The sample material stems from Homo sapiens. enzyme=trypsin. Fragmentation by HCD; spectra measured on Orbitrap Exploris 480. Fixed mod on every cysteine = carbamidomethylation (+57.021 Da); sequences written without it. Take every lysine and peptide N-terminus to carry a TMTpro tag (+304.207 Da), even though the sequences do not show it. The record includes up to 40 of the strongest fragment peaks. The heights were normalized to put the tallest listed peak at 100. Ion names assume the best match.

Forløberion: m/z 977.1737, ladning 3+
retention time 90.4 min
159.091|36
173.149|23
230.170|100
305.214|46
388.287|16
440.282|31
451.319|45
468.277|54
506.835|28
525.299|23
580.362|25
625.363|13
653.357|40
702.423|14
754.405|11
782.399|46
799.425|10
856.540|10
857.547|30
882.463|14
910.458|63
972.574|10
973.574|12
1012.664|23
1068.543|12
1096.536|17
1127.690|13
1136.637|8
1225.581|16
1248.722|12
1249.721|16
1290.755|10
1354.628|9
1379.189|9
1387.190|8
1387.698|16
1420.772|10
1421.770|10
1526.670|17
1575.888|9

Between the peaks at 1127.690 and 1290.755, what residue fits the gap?
The gap equals 163.065 and corresponds to tyrosine (Y), which has a residue mass of 163.063.

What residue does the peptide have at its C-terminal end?
Residue: lysine (K).

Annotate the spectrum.
910.458: b(5)+, 468.277: b(1)+, 782.399: b(4)+, 305.214: tag ion, 451.319: y(1)+, 653.357: b(3)+, 159.091: imm. W, 440.282: a(1)+, 506.835: y(3)++, 580.362: y(2)+, 1012.664: y(3)+, 525.299: b(2)+, 1526.670: b(10)+, 1096.536: b(6)+, 1225.581: b(7)+, 702.423: y(6)++, 882.463: a(5)+, 1127.690: y(4)+, 625.363: a(3)+, 1068.543: a(6)+, 754.405: a(4)+, 1290.755: y(5)+, 1575.888: y(8)+, 1354.628: b(8)+

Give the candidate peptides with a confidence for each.
YGQEQWEEGDLYDKEK
Reliability: confident

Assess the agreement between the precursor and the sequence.
theoretical_mz=977.1727; error=+1.0 ppm.

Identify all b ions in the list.
b1, b2, b3, b4, b5, b6, b7, b8 and b10.